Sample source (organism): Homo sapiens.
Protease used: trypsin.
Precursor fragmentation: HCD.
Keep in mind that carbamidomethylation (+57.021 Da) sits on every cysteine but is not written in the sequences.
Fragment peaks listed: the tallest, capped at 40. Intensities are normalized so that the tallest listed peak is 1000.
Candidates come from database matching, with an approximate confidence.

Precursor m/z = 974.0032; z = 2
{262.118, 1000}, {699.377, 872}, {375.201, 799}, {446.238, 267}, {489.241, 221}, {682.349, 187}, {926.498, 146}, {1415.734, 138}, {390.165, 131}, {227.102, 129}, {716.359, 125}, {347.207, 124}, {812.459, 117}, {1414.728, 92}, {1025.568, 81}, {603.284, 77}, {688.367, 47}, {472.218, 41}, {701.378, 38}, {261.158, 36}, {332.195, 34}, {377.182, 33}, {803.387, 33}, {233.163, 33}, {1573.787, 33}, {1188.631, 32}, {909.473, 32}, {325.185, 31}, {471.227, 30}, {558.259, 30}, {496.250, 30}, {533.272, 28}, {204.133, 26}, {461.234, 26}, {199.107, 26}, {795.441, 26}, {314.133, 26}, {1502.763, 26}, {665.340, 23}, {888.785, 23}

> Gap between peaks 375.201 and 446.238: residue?
A gap of 71.037 fits alanine (A), residue mass 71.037.

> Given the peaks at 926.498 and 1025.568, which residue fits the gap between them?
The spacing of 99.070 matches valine (V), whose residue mass is 99.068.

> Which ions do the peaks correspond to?
262.118 = b2, 699.377 = y7, 375.201 = b3, 446.238 = b4, 489.241 = y5, 682.349 = y7-NH3, 926.498 = y9, 1415.734 = y13 iso1, 390.165 = int PEY, 227.102 = int PE, 716.359 = int PEYVNL, 347.207 = a3, 812.459 = y8, 1414.728 = y13, 1025.568 = y10, 472.218 = y5-NH3, 261.158 = int FL, 332.195 = int FLA, 377.182 = int YVN, 233.163 = int FL-CO, 1188.631 = y11, 909.473 = y9-NH3, 325.185 = int NLP, 496.250 = int PINGN, 533.272 = b5, 204.133 = y2, 199.107 = int PE-CO, 314.133 = int SPE

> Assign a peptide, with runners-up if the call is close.
[+43.0058]-AFLASPEYVNLPINGNGK
Match confidence: very likely
Other contenders: none

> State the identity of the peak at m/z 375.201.
Peak m/z 375.201 -> b3: the first 3 residues (AFL), charge 1+.

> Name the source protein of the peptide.
Glutathione S-transferase P (GSTP1, P09211), residues 192 to 209.